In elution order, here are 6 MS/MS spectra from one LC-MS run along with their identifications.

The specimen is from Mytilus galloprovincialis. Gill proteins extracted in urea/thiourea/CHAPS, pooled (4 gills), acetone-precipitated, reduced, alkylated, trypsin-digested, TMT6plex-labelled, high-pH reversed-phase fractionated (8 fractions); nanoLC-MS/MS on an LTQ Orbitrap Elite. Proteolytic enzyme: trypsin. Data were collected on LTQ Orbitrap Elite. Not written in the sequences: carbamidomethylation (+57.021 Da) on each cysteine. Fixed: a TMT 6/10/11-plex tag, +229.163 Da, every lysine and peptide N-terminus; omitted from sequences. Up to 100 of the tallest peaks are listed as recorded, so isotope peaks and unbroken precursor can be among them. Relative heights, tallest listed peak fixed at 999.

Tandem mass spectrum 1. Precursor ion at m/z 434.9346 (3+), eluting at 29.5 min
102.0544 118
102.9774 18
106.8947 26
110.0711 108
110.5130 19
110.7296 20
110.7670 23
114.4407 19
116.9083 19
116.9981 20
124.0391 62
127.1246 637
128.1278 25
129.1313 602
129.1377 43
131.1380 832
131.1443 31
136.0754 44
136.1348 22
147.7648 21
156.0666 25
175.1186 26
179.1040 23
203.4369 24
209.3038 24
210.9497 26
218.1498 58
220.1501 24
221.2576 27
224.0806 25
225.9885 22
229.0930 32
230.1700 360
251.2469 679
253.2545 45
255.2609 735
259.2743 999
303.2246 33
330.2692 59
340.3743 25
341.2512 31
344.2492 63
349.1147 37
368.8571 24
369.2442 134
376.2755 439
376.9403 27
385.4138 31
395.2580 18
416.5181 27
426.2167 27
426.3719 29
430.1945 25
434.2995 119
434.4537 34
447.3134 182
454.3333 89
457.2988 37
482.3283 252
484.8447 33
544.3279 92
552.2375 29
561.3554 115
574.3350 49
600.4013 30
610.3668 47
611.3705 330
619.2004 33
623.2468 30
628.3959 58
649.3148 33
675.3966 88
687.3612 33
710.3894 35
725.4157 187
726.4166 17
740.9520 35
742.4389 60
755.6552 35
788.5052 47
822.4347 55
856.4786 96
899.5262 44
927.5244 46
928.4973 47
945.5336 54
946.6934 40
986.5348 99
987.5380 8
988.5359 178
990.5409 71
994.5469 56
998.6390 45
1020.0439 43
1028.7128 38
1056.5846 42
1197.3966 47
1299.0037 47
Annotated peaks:
y1 376.2755
y2 447.3134
y3 561.3554
y4 675.3966
b3 628.3959
b4 742.4389
b5 856.4786
b6 927.5244
y3-NH3 544.3279
b2-NH3 482.3283
b3-NH3 611.3705
b4-NH3 725.4157
a3 600.4013
a6 899.5262
imm. E 102.0544
intact tag 230.1700
reporter ion 127.1246
reporter ion 128.1278
reporter ion 129.1313
reporter ion 129.1377
reporter ion 131.1380
reporter ion 131.1443
b4-NH3 M+1 726.4166
Putative peptide: RIENNAK
Confidence in the match: 90%
Backbone bonds with an ion: 4 of 6

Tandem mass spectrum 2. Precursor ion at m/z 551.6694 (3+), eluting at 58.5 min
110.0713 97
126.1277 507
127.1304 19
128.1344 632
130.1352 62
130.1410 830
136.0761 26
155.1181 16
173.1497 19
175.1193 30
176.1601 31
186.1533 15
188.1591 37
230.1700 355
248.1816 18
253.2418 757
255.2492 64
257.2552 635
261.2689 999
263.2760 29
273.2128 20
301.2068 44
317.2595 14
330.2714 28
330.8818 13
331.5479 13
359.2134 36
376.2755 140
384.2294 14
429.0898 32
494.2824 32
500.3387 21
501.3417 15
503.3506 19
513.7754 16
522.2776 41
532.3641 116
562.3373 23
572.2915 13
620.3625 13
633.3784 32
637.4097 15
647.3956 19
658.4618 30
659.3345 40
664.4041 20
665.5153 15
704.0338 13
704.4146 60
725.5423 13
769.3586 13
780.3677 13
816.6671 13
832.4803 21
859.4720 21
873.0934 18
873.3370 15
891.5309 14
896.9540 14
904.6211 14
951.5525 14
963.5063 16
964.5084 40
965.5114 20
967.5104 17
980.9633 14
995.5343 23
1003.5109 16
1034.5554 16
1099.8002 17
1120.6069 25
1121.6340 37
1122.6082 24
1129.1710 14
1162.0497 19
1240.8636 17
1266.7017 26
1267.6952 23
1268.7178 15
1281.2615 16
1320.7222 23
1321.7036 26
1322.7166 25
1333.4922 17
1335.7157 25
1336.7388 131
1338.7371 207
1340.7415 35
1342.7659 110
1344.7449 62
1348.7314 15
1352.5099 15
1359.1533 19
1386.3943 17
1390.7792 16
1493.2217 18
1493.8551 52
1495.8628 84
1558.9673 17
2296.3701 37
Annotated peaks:
y1 376.2755
y3 532.3641
y4 647.3956
y5 704.4146
y7 995.5343
b1 301.2068
b2 658.4618
b6 1121.6340
a1 273.2128
imm. Y 136.0761
intact tag 230.1700
reporter ion 126.1277
reporter ion 127.1304
reporter ion 128.1344
reporter ion 130.1352
reporter ion 130.1410
Putative peptide: AKYQGDGVK
Confidence in the match: 90%
Backbone bonds with an ion: 6 of 8

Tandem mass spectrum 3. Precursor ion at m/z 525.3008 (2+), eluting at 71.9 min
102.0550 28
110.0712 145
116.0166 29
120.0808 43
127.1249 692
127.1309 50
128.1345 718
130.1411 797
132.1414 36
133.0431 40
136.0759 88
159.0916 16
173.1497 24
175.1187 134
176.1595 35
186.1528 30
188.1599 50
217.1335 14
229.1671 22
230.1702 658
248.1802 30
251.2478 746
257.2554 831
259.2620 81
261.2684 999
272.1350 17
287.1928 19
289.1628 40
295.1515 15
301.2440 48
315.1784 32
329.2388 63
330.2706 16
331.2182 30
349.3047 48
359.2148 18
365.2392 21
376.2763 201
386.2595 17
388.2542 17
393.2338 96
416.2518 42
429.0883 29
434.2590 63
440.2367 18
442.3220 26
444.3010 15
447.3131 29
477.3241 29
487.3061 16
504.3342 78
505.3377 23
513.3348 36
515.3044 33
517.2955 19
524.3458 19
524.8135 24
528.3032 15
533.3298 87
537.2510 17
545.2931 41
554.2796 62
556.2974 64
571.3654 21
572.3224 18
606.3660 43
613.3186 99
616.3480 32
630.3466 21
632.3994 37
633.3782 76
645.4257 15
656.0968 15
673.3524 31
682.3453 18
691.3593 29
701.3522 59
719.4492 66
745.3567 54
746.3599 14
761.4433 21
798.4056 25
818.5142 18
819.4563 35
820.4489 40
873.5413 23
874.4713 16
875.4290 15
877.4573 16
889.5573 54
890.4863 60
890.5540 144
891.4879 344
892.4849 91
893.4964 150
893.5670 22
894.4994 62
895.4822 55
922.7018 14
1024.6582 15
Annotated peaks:
y1 175.1187
y2 289.1628
y5 616.3480
b1 287.1928
b2 434.2590
b3 533.3298
b4 632.3994
b5 761.4433
y2-NH3 272.1350
b2-H2O 416.2518
imm. E 102.0550
imm. F 120.0808
intact tag 230.1702
reporter ion 127.1249
reporter ion 127.1309
reporter ion 128.1345
reporter ion 130.1411
Putative peptide: GFVVENR
Confidence in the match: 90%
Backbone bonds with an ion: 6 of 6

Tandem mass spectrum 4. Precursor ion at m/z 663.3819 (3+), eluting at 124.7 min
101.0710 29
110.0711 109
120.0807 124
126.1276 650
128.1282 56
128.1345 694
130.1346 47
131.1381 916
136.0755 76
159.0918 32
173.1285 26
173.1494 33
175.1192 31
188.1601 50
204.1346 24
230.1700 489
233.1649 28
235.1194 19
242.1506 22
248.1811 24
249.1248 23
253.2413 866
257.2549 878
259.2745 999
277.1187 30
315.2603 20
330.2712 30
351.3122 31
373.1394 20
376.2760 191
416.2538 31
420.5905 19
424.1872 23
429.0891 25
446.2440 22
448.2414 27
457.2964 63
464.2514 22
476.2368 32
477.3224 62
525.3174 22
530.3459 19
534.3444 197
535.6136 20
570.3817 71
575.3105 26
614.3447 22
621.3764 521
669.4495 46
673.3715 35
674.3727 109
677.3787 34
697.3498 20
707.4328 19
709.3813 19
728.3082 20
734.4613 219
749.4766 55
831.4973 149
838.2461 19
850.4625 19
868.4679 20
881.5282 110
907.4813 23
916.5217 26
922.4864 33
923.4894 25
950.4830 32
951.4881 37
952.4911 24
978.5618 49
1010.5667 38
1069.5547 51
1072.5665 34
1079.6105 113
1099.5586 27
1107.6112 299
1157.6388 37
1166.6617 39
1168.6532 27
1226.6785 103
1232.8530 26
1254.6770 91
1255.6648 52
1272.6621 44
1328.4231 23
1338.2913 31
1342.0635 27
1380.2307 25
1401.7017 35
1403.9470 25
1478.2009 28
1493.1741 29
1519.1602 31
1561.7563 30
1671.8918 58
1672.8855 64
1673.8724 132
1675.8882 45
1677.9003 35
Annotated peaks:
y1 376.2760
y2 477.3224
y3 534.3444
y4 621.3764
y5 734.4613
y6 881.5282
y7 1010.5667
y8 1157.6388
y9 1272.6621
y10 1401.7017
b3 831.4973
b3++ 416.2538
b4 978.5618
b5 1107.6112
b6 1254.6770
a5 1079.6105
a6 1226.6785
int(FEF) 424.1872
imm. F 120.0807
intact tag 230.1700
reporter ion 126.1276
reporter ion 128.1282
reporter ion 128.1345
reporter ion 130.1346
reporter ion 131.1381
Putative peptide: KEDFEFISGTK
Confidence in the match: 99%
Backbone bonds with an ion: 10 of 10

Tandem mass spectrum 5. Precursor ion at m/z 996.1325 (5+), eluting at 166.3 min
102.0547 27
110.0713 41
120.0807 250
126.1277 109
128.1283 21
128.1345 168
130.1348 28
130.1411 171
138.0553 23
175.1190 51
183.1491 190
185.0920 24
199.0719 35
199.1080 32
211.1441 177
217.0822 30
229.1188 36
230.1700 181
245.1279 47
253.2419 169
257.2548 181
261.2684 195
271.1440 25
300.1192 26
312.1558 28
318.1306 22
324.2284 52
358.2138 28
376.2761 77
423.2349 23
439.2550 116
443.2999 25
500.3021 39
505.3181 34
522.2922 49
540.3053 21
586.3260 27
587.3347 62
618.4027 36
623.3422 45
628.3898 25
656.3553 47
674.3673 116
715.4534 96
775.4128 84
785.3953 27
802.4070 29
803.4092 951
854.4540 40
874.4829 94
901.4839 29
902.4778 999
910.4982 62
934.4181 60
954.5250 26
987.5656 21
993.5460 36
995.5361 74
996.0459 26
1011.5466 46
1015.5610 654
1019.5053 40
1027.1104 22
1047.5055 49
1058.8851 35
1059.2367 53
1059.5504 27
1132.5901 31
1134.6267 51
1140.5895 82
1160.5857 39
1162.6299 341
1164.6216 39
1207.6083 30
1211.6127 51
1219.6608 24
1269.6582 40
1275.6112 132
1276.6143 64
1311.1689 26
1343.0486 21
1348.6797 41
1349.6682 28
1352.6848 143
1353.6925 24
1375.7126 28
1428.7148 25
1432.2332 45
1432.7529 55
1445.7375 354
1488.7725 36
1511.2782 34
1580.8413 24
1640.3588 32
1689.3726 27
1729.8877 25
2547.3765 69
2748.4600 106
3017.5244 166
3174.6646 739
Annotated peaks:
y1 175.1190
y3 423.2349
y8 910.4982
y9 1011.5466
y10 1140.5895
y12 1348.6797
y13 1445.7375
y21 2748.4600
y22++ 1432.2332
y25+++ 1058.8851
b3 500.3021
b4 587.3347
b5 674.3673
b6 803.4092
b7 902.4778
b8 1015.5610
b9 1162.6299
b26 3174.6646
y13-NH3 1428.7148
b5-H2O 656.3553
b6-H2O 785.3953
a6 775.4128
a7 874.4829
a8 987.5656
int(PL-CO) 183.1491
int(SE-H2O) 199.0719
int(TP) 199.1080
int(PL) 211.1441
int(SE) 217.0822
int(EV) 229.1188
int(FP) 245.1279
int(DTT-H2O) 300.1192
int(DTT) 318.1306
int(PLL) 324.2284
int(IFP) 358.2138
int(PLLD) 439.2550
int(PLLDT) 540.3053
imm. E 102.0547
imm. H 110.0713
imm. F 120.0807
intact tag 230.1700
reporter ion 126.1277
reporter ion 128.1283
reporter ion 128.1345
reporter ion 130.1348
reporter ion 130.1411
Putative peptide: AQASSEVIFPLLDTTPTIDAESDKGEKPHAETVTSTVTFR
Confidence in the match: 99%
Backbone bonds with an ion: 18 of 39

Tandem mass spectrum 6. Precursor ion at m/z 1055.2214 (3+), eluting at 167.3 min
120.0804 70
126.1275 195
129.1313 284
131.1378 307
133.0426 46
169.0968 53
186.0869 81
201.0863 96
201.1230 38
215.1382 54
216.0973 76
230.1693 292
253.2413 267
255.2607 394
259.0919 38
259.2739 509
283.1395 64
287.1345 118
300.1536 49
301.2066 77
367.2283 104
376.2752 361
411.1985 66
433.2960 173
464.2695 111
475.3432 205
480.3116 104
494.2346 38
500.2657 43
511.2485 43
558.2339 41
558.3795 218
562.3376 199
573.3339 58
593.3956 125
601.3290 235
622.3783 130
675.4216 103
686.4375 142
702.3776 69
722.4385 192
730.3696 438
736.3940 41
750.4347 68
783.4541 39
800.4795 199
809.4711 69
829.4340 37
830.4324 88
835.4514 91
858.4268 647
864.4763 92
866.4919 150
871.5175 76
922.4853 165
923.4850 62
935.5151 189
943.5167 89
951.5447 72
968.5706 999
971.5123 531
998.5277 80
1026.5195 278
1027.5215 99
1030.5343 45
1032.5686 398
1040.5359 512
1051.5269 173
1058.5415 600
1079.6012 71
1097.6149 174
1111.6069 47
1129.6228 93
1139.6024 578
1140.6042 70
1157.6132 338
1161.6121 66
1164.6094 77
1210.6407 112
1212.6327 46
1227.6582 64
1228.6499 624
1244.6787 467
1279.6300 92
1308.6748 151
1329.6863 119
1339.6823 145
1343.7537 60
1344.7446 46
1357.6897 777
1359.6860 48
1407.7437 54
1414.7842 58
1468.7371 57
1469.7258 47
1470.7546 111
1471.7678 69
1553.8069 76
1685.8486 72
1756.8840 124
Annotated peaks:
y1 376.2752
y2 475.3432
y3 622.3783
y4 750.4347
y5 864.4763
y6 935.5151
y7 1032.5686
y8 1161.6121
y9 1308.6748
y10 1407.7437
b1 301.2066
b2 464.2695
b3 601.3290
b4 730.3696
b5 858.4268
b6 971.5123
b7 1058.5415
b8 1157.6132
b9 1228.6499
b10 1357.6897
b13 1685.8486
y3-CH4SO 558.3795
y4-CH4SO 686.4375
y5-CH4SO 800.4795
y6-CH4SO 871.5175
y7-CH4SO 968.5706
y8-CH4SO 1097.6149
y9-CH4SO 1244.6787
y10-CH4SO 1343.7537
y11-CH4SO 1414.7842
b7-H2O 1040.5359
b8-H2O 1139.6024
b9-H2O 1210.6407
b10-H2O 1339.6823
b12-H2O 1553.8069
a3 573.3339
a4 702.3776
a5 830.4324
a6 943.5167
a8 1129.6228
int(PA) 169.0968
int(NA) 186.0869
int(AE) 201.0863
int(LS) 201.1230
int(IT) 215.1382
int(TN) 216.0973
int(PAN) 283.1395
int(TNA) 287.1345
int(VAE) 300.1536
int(PANQ) 411.1985
int(PANQM(ox)) 558.2339
imm. F 120.0804
intact tag 230.1693
reporter ion 126.1275
reporter ion 129.1313
reporter ion 131.1378
b8-H2O M+1 1140.6042
Putative peptide: AYHEQLSVAEITNAVFEPANQM(ox)VK
Confidence in the match: 99%
Backbone bonds with an ion: 21 of 23